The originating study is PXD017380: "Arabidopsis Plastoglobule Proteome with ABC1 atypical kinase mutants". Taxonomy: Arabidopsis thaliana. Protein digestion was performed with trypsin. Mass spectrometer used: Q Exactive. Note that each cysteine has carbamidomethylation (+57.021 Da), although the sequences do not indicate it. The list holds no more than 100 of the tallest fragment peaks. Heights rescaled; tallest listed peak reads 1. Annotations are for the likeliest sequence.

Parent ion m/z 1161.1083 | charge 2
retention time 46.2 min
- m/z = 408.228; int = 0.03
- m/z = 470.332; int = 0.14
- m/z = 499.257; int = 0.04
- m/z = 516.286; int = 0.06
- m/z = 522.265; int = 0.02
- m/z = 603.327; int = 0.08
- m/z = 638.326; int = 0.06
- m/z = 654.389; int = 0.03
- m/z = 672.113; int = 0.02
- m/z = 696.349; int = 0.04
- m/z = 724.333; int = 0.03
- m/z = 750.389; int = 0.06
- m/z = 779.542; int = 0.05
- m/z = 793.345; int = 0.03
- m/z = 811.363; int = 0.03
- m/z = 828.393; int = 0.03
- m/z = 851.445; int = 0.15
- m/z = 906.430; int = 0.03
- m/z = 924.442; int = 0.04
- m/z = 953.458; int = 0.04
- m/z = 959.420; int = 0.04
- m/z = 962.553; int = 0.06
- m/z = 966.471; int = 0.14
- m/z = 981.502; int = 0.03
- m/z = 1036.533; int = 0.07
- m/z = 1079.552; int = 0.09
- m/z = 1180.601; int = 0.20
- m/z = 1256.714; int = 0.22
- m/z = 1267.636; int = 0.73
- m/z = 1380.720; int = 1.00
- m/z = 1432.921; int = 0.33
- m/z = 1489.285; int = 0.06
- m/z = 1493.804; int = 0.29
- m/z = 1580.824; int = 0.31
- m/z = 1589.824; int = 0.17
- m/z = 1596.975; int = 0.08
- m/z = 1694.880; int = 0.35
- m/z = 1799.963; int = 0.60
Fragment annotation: 516.286 y_6, 603.327 y_7 +S, 750.389 y_8 +F, 851.445 y_9 +T, 966.471 y_10 +D, 1079.552 y_11 +L, 1180.601 y_12 +T, 1267.636 y_13 +S, 1380.720 y_14 +L, 1493.804 y_15 +I, 1580.824 y_16 +S, 1694.880 y_17 +N, 499.257 b_5, 828.393 b_8 +QNS, 724.333 b_7-NH3, 811.363 b_8-NH3, 924.442 b_9-NH3, 1036.533 b_10-H2O
ID: VGNLDQNSILSTLDTFSGGGIGR (fairly high)
Mods: none | Mass error: +15.6 ppm | Explained intensity: 64% | Bond coverage: 13 of 22 | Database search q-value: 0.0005 | Precursor neutral mass: 2320.202 Da | Peptide ends: one end was not made by the enzyme | Order not fixed by the main ion series: V1-D5, G18-R23